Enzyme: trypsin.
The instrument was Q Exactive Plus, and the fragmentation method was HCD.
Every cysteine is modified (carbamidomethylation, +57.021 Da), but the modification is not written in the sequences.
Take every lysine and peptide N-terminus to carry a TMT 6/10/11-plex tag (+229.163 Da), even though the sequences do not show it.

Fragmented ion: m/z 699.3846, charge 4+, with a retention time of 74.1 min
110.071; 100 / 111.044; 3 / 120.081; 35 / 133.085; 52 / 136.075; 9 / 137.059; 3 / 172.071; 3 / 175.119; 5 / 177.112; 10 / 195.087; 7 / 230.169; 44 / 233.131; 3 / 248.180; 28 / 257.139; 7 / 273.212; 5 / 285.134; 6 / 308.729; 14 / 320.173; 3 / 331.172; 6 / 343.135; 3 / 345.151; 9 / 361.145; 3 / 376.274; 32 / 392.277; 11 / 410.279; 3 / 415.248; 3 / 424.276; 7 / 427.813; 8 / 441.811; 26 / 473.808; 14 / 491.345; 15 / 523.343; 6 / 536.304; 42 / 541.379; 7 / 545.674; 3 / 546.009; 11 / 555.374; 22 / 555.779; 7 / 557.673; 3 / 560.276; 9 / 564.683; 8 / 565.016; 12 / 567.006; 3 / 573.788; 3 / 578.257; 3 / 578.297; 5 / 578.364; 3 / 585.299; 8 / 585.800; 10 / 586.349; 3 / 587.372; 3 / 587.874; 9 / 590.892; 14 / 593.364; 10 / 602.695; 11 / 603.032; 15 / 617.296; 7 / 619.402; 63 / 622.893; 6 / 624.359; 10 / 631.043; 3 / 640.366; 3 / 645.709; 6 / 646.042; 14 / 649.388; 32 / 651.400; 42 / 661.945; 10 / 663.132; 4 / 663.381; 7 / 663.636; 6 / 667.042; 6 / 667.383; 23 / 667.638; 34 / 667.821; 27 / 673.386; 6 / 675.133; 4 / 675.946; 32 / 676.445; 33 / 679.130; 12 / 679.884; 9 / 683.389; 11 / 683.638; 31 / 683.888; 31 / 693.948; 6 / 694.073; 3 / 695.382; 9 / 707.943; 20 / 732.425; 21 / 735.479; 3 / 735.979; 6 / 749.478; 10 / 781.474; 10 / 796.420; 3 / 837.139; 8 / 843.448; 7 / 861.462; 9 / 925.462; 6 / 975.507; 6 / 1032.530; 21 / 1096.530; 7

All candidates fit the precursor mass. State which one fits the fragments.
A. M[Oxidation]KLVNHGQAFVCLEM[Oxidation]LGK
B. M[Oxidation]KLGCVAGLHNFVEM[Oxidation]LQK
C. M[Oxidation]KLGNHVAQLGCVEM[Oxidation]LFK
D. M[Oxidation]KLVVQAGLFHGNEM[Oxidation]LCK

D

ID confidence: 99%
Annotation: imm(H) 110.071 | imm(F) 120.081 | whole tag 230.169 | y1 376.274 | b3++ 424.276 | b4++ 473.808 | b5++ 523.343 | y2 536.304 | b11+++ 567.006 | b6-H2O++ 578.364 | y8-CH4SO++ 585.299 | y8-CH4SO++ iso1 585.800 | b6++ 587.372 | y8++ 617.296 | b7++ 622.893 | y3 649.388 | b8++ 651.400 | b14+++ 667.042 | precursor-CH4SO++++ 683.389 | precursor-CH4SO++++ iso1 683.638 | precursor-CH4SO++++ iso2 683.888 | b9++ 707.943 | y4-CH4SO 732.425 | b10++ 781.474 | y4 796.420 | y5-CH4SO 861.462 | y5 925.462 | y6-CH4SO 975.507 | y7-CH4SO 1032.530 | y7 1096.530